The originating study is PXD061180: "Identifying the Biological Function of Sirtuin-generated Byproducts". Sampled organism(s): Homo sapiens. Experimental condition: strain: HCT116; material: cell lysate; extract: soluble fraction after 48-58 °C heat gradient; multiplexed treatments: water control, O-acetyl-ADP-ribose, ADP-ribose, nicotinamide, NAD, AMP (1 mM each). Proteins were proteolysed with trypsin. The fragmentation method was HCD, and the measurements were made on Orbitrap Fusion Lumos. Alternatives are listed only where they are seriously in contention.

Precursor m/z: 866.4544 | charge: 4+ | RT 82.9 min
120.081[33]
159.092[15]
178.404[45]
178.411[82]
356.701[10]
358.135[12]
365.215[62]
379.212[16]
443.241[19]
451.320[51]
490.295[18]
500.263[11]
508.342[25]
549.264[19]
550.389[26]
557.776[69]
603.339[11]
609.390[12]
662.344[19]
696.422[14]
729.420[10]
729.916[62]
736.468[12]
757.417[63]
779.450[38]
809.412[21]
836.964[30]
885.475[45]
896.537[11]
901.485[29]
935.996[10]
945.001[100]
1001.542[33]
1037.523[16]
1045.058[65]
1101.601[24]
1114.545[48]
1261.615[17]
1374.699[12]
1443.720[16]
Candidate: (+304.21)-GQD(-18.01)GLQNDFLSISEDVPRPPDTVSTGK(+304.21)
Confidence: 35%
Neutral mass: 3461.788 Da
Interpreted peaks:
120.081[33] F immonium
159.092[15] none
178.404[45] none
178.411[82] none
356.701[10] none
358.135[12] internal QND
365.215[62] none
379.212[16] none
443.241[19] none
451.320[51] y1
490.295[18] b2
500.263[11] none
508.342[25] y2
549.264[19] none
550.389[26] none
557.776[69] none
603.339[11] y9(2+)
609.390[12] y3
662.344[19] none
696.422[14] y4
729.420[10] a5
729.916[62] y11(2+)
736.468[12] none
757.417[63] b5
779.450[38] y12(2+)
809.412[21] none
836.964[30] y13(2+)
885.475[45] b6
896.537[11] y6
901.485[29] y14(2+)
935.996[10] y15-H2O(2+)
945.001[100] y15(2+)
1001.542[33] y16(2+)
1037.523[16] none
1045.058[65] y17(2+)
1101.601[24] y18(2+)
1114.545[48] b8
1261.615[17] b9
1374.699[12] b10
1443.720[16] b11-H2O